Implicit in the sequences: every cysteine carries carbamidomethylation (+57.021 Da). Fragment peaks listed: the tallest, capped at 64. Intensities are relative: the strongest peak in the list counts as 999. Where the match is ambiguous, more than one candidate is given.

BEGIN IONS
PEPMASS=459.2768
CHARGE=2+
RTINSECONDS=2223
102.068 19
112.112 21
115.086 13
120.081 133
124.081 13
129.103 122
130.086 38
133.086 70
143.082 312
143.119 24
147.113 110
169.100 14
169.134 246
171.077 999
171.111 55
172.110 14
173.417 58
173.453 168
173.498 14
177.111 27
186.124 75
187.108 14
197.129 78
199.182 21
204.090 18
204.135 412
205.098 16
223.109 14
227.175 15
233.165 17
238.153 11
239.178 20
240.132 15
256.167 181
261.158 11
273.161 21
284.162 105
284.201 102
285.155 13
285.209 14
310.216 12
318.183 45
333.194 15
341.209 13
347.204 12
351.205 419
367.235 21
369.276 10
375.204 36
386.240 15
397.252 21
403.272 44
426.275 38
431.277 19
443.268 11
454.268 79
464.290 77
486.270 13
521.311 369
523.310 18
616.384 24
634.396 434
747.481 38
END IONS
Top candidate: (+26)-SGILGLFGK
Confidence: strong
Other contenders: none close
Theoretical neutral mass: 916.5382 Da
Precursor error: +0.9 ppm
Matched intensity: 76%
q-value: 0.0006
Protein match: Acetate kinase (ackA, Q8RED7)
Location: 272-280
Species: Fusobacterium nucleatum
Measured neutral mass: 916.539 Da
Residues whose order the peaks leave open: S1-G2
Fragment annotation: 171.077 b2; 634.396 y6; 351.205 y3; 204.135 y2; 521.311 y5; 143.082 a2; 256.167 a3; 120.081 immonium F; 129.103 y1-H2O; 147.113 y1; 284.162 b3; 454.268 b5; 464.290 y4; 186.124 y2-H2O; 318.183 GLF internal; 130.086 y1-NH3; 426.275 a5; 747.481 y7; 375.204 GLFG internal; 199.182 IL-CO internal; 205.098 FG internal; 333.194 y3-H2O; 227.175 IL internal; 187.108 y2-NH3; 261.158 y5(2+)

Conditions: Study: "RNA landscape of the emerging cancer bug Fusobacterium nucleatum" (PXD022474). Source species: Fusobacterium nucleatum subsp. nucleatum ATCC 23726. Conditions of this sample: strain: ATCC 23726. Digestion of the proteins employed trypsin. Instrument: Orbitrap Fusion (fragmentation by HCD).